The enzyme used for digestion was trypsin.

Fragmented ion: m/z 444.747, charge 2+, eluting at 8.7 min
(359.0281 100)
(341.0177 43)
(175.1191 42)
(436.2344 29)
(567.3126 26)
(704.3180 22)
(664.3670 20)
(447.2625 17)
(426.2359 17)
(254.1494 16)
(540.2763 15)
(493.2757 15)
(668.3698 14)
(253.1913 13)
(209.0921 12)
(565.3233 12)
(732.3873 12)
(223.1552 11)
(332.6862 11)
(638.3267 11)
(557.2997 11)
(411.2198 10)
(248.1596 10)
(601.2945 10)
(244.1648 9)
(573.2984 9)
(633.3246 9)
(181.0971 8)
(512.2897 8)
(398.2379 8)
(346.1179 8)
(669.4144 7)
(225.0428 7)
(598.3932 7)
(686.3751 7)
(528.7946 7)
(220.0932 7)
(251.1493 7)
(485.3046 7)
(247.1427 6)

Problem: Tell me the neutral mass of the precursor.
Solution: The value is 887.479 Da, the product of (m/z − 1.00728) and 2.

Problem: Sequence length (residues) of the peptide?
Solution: 7 residues.

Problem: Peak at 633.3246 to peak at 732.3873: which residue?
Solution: The observed gap, 99.0627, agrees with the residue mass of valine (V), 99.0684.

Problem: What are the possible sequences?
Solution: RVEESLR
Match confidence: 98%

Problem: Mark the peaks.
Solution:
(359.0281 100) n/a
(341.0177 43) n/a
(175.1191 42) y1+
(436.2344 29) parent-NH3++
(567.3126 26) n/a
(704.3180 22) n/a
(664.3670 20) n/a
(447.2625 17) n/a
(426.2359 17) n/a
(254.1494 16) n/a
(540.2763 15) n/a
(493.2757 15) n/a
(668.3698 14) n/a
(253.1913 13) n/a
(209.0921 12) n/a
(565.3233 12) n/a
(732.3873 12) y6+
(223.1552 11) n/a
(332.6862 11) n/a
(638.3267 11) n/a
(557.2997 11) n/a
(411.2198 10) n/a
(248.1596 10) n/a
(601.2945 10) b5+
(244.1648 9) n/a
(573.2984 9) a5+
(633.3246 9) y5+
(181.0971 8) n/a
(512.2897 8) n/a
(398.2379 8) n/a
(346.1179 8) n/a
(669.4144 7) n/a
(225.0428 7) n/a
(598.3932 7) n/a
(686.3751 7) n/a
(528.7946 7) n/a
(220.0932 7) n/a
(251.1493 7) n/a
(485.3046 7) n/a
(247.1427 6) n/a

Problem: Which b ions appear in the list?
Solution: b5.